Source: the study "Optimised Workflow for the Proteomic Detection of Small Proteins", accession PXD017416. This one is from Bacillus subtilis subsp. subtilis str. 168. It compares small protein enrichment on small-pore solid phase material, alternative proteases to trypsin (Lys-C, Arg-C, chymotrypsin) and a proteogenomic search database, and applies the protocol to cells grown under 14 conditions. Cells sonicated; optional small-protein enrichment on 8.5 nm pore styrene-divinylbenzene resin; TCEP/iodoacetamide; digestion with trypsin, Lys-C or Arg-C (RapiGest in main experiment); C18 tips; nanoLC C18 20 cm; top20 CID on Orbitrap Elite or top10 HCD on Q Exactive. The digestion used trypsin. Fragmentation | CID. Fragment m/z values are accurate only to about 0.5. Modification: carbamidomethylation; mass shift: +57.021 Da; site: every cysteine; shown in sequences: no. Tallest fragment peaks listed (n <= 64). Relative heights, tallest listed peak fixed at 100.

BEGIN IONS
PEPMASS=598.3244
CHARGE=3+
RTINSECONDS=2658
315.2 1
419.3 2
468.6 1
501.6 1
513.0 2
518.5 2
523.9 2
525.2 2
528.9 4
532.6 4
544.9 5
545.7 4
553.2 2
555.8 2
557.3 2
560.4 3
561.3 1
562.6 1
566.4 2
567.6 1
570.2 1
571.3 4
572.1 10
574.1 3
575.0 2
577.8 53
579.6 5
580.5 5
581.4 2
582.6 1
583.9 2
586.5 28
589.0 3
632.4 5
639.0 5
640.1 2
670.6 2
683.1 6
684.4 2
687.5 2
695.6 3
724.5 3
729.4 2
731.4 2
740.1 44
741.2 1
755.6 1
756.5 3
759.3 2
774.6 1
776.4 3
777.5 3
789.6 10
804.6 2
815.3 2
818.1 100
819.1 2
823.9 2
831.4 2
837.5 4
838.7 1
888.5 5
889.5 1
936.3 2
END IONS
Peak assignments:
y5: 571.3
y10++: 544.9
y12++ +YI: 683.1
y13++ +N: 740.1
y14++ +V: 789.6
y15++ +G: 818.1
y5-H2O: 553.2
Peptide: GTGVNYISLGFLTHSVK, 0.99
Elemental formula: C82H129N21O24; Error: -0.3 ppm; Cleavages seen: 6 of 16; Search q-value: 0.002; Source protein: Probable nicotinate-nucleotide pyrophosphorylase [carboxylating] (nadC, P39666); Protein positions: 250-266; Precursor neutral mass: 1791.951 Da